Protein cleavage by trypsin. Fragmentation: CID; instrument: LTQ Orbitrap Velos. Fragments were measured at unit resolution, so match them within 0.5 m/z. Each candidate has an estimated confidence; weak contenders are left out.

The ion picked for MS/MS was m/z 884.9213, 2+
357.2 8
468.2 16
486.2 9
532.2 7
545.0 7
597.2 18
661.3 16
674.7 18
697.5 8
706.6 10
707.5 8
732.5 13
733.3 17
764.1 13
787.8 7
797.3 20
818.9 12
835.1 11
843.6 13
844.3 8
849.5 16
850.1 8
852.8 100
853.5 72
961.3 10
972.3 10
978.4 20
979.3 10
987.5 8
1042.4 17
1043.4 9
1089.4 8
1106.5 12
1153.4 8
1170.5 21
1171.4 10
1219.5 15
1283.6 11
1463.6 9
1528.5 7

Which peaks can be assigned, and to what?
- 357.2: b3
- 468.2: b4-H2O
- 486.2: b4
- 532.2: y4
- 661.3: y5
- 797.3: y6
- 972.3: b8
- 1042.4: y8
- 1043.4: y8 M+1
- 1153.4: y9-NH3
- 1170.5: y9
- 1171.4: y9 M+1
- 1219.5: b10-H2O
- 1283.6: y10

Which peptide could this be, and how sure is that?
LQDEIQNMK(+8)EEM(ox)AR(+10)
Confidence: high
Not ruled out: n/a

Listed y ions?
y4, y5, y6, y8, y9 and y10.

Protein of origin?
Vimentin (VIM, P08670), residues 365 to 378.

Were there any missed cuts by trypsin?
Zero.

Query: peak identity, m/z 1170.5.
The signal at m/z 1170.5 is annotated y9: the last 9 residues (QNMKEEMAR), charge 1+.